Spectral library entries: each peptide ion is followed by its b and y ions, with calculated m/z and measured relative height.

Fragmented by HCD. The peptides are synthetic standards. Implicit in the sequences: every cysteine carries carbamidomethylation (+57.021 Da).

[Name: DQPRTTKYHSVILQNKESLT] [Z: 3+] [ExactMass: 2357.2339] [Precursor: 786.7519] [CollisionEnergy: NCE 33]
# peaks
120.066 13 = y1
233.150 8 = y2
244.093 14 = b2
564.283 100 = b9^2
577.319 11 = y5
607.799 41 = b10^2
657.333 65 = b11^2
691.362 16 = y6
713.875 75 = b12^2
770.418 57 = b13^2
819.421 10 = y7
827.437 22 = b7
834.447 53 = b14^2
891.468 53 = b15^2
955.516 17 = b16^2
990.500 15 = b8
1045.589 21 = y9
1063.553 10 = b18^2

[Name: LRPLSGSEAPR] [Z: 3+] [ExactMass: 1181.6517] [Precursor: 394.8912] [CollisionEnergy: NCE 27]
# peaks
136.589 9 = y2^2
172.108 3 = y3^2
175.119 22 = y1
240.668 1 = b4^2
270.192 30 = b2
272.172 55 = y2
280.145 5 = y5^2
284.184 12 = b5^2
312.695 5 = b6^2
343.209 100 = y3
356.211 4 = b7^2
367.245 5 = b3
457.241 1 = y9^2
472.251 74 = y4
480.329 48 = b4
535.291 5 = y10^2
559.283 28 = y5
567.361 24 = b5
616.305 33 = y6
624.383 50 = b6
703.337 14 = y7
711.415 15 = b7
816.421 2 = y8
840.457 10 = b8

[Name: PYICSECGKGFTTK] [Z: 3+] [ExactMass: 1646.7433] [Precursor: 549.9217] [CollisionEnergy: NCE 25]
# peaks
147.113 10 = y1
248.160 5 = y2
261.123 56 = b2
277.153 2 = y5^2
341.200 1 = y6^2
349.208 3 = y3
369.711 2 = y7^2
374.207 10 = b3
449.726 11 = y8^2
496.277 1 = y4
514.247 2 = y9^2
534.238 4 = b4
548.234 1 = b9^2
553.298 10 = y5
557.763 12 = y10^2
576.744 1 = b10^2
621.270 2 = b5
637.779 61 = y11^2
650.278 1 = b11^2
681.393 1 = y6
694.321 100 = y12^2
700.802 1 = b12^2
738.414 4 = y7
750.313 3 = b6
751.326 2 = b13^2
775.853 48 = y13^2
898.445 4 = y8
910.343 1 = b7
967.365 1 = b8
1027.488 1 = y9
1114.520 4 = y10
1274.550 2 = y11

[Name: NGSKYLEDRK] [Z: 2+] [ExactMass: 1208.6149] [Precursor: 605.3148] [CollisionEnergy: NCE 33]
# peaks
147.113 29 = y1
172.072 14 = b2
259.104 9 = b3
303.214 24 = y2
412.219 4 = y6^2
418.241 15 = y3
476.267 17 = y7^2
519.783 10 = y8^2
532.262 22 = b9^2
547.283 19 = y4
548.293 23 = y9^2
550.262 11 = b5
660.367 50 = y5
823.431 100 = y6
951.526 21 = y7
1038.558 5 = y8